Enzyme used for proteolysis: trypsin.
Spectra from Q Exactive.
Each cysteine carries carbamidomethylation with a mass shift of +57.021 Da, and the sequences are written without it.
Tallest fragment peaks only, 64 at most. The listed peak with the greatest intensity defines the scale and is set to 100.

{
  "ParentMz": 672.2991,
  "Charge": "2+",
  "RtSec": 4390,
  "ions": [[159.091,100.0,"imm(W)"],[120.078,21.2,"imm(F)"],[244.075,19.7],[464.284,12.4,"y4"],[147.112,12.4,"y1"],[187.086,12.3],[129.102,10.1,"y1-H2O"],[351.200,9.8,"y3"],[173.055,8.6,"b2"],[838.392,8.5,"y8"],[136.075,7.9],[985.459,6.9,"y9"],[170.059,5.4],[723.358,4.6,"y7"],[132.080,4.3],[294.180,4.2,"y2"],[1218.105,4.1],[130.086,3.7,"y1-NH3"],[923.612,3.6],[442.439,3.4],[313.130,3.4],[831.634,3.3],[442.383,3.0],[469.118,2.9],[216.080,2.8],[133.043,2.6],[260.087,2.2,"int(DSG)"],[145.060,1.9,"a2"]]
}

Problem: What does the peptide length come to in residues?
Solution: Length: 12 residues.

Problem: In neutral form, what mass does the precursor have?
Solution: 1342.584 Da, obtained as 2 × (m/z − 1.00728).

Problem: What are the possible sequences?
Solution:
* DGWFDSGDLGFK, 99%

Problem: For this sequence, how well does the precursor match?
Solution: The computed m/z is 672.2988; the error is therefore +0.5 ppm.

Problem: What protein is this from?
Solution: AMP-dependent synthetase/ligase domain-containing protein (HMPREF9195_01413, A0AA87NQJ2, Treponema medium), residues 478 to 489.